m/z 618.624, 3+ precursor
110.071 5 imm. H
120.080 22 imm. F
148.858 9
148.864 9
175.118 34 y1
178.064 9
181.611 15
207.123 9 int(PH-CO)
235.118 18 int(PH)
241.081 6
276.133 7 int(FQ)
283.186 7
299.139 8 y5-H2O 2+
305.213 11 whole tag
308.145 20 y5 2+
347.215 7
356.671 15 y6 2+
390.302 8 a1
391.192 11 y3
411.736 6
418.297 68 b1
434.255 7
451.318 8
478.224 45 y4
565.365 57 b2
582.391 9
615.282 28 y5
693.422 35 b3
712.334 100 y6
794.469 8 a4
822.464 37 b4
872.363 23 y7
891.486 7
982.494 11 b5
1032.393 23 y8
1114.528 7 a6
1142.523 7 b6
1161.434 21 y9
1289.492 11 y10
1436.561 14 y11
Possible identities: {"[TMTpro]-LFQEC[Carbamidomethyl]C[Carbamidomethyl]PHSTDR": "almost certain"}
Molecular formula: C71[13C]7H121N21[15N]2O25S2 | Matched intensity: 87% | Bonds covered: 10 of 11 | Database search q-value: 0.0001

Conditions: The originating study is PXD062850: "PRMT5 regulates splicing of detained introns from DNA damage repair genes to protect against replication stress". Species: Homo sapiens. Sample details: material: Merkel cell carcinoma cells. The peptides result from digestion with trypsin. Mass spectrometer Orbitrap Eclipse, fragmentation HCD.